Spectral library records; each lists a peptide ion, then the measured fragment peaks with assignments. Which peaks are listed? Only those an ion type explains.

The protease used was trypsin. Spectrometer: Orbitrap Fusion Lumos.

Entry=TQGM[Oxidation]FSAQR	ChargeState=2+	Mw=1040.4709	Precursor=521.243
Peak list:
175.119[196] (y1)
230.114[173] (b2)
287.134[67] (b3)
374.217[69] (y3)
461.245[216] (y4)
461.715[81] (y8-H2O++)
608.314[340] (y5)
691.353[89] (y6-CH4SO)
748.370[1000] (y7-CH4SO)
755.349[90] (y6)
812.368[586] (y7)
Match probability: 0.99

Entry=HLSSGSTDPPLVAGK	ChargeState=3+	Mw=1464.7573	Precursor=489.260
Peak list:
110.071[440] (imm. H)
129.102[1000] (y1-H2O)
130.086[429] (y1-NH3)
147.113[967] (y1)
223.156[289] (a2)
228.135[452] (internal VAG)
244.166[508] (y5++)
251.151[511] (b2)
258.146[394] (y3-NH3)
275.172[403] (y3)
374.242[411] (y4)
584.379[451] (y6)
681.434[940] (y7)
Match probability: 0.99

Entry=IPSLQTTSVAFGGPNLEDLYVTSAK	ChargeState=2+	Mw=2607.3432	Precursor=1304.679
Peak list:
185.092[205] (internal PS)
211.145[180] (b2)
280.165[489] (b3-H2O)
298.176[447] (b3)
305.182[332] (y3)
406.230[542] (y4)
426.234[1000] (internal PSLQ)
505.297[508] (y5)
527.277[170] (internal PSLQT)
539.314[360] (b5)
569.254[270] (internal PNLED)
668.357[727] (y6)
723.409[214] (b7-H2O)
781.445[492] (y7)
810.430[175] (b8-H2O)
896.467[335] (y8)
909.498[214] (b9-H2O)
1025.509[176] (y9)
1138.605[187] (y10)
1349.701[358] (y12)
1406.708[236] (y13)
1463.731[676] (y14)
1610.797[503] (y15)
1681.846[402] (y16)
1867.915[230] (y18)
Match probability: 0.99